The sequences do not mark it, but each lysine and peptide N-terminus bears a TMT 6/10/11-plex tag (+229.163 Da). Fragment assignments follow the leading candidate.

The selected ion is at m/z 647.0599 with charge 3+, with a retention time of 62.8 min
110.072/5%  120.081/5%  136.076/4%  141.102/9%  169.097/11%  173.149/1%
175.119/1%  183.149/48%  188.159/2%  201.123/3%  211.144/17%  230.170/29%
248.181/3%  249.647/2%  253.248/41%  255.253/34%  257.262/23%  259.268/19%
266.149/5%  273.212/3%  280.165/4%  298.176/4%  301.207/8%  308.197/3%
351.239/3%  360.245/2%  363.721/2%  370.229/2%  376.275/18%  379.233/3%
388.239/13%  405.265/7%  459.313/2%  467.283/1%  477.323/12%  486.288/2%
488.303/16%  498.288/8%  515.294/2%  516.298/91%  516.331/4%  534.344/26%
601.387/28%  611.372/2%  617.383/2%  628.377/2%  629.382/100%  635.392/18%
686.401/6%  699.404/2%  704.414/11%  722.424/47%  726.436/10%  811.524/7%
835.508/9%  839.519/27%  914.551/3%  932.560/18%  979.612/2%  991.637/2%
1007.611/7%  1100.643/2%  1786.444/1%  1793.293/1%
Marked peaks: 376.275 = y1; 477.323 = y2; 534.344 = y3; 635.392 = y4; 722.424 = y5; 835.508 = y6; 932.560 = y7; 1100.643 = y9; 301.207 = b1; 388.239 = b2; 516.298 = b3; 629.382 = b4; 726.436 = b5; 839.519 = b6; 1007.611 = b8; 459.313 = y2-H2O; 516.331 = y3-H2O; 617.383 = y4-H2O; 704.414 = y5-H2O; 914.551 = y7-H2O; 370.229 = b2-H2O; 498.288 = b3-H2O; 611.372 = b4-H2O; 273.212 = a1; 360.245 = a2; 488.303 = a3; 601.387 = a4; 811.524 = a6; 979.612 = a8; 141.102 = internal PA-CO; 169.097 = internal PA; 183.149 = internal IP-CO; 201.123 = internal IS; 211.144 = internal IP; 266.149 = internal PAP; 280.165 = internal PIS-H2O; 298.176 = internal PIS; 308.197 = internal PLP; 379.233 = internal PLPA; 230.170 = cleaved tag
Peptide call: ASQIPLPAPISTGTK (99%)
Modified residues: only the fixed ones | Calculated mass: 1938.1556 Da | Explained intensity: 79% | Bond coverage: 13 of 14 | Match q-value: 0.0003 | From protein: Calcyclin-binding protein (KIW84_073338, A0A9D4ZX73) | Location: 48-62 | Measured neutral mass: 1938.158 Da

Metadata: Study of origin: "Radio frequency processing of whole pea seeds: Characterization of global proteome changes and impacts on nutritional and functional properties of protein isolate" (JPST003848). Taxonomy: Lathyrus oleraceus subsp. oleraceus. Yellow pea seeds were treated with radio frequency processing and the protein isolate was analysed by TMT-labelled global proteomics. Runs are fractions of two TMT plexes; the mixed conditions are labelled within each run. The digest was prepared with trypsin. The spectra were recorded on Q Exactive.